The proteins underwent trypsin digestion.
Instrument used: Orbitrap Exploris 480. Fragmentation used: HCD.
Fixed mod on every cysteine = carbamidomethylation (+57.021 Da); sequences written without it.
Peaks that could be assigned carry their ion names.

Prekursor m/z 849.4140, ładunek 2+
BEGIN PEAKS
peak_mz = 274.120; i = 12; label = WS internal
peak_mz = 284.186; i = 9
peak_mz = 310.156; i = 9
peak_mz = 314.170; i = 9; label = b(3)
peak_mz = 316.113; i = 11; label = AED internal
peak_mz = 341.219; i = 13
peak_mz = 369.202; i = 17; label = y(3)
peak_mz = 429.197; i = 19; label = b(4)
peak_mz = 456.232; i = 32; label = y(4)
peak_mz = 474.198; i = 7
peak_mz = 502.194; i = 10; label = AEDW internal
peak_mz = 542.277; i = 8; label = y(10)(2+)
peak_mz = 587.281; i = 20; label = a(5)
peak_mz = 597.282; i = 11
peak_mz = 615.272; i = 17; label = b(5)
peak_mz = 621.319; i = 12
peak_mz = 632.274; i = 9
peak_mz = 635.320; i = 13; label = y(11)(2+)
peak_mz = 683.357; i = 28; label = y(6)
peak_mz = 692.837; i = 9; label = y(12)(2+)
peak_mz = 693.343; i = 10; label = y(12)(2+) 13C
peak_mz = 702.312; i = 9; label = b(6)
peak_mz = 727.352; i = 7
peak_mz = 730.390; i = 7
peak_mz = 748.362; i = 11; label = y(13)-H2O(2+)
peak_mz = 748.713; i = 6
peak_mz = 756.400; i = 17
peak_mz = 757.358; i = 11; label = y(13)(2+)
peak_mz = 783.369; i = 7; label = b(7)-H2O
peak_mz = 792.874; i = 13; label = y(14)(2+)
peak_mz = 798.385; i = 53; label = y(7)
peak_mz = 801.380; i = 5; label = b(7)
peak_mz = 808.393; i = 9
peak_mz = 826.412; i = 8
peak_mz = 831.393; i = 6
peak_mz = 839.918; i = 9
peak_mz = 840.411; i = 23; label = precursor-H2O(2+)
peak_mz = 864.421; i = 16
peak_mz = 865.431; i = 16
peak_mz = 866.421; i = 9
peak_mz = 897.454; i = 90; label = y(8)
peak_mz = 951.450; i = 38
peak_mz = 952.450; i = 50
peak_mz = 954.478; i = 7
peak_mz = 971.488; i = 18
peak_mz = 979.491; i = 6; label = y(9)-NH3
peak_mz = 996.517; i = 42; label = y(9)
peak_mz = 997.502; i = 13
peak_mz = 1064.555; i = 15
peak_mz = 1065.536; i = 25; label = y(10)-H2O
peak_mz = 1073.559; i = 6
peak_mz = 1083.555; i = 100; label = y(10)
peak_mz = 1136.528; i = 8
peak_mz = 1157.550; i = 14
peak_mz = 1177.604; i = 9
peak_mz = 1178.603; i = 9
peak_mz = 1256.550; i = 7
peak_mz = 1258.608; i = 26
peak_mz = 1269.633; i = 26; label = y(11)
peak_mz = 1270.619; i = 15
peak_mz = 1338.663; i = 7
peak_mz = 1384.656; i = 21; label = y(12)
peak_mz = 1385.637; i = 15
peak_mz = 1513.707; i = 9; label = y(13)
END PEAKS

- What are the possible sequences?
  #1 IAEDWSVVDNISHGR, confident, 99%

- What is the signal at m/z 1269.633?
  mz=1269.633; ion=y(11); description=the last 11 residues (WSVVDNISHGR), charge 1+

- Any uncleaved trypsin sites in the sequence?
  Zero missed sites.

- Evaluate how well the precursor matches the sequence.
  theoretical_mz=849.4157; error=-2.0 ppm.

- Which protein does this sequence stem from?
  LLM class flavin-dependent oxidoreductase (HNV28_05045, A0A7Y4MPU2), residues 884 to 898 (shared; other genes: 1).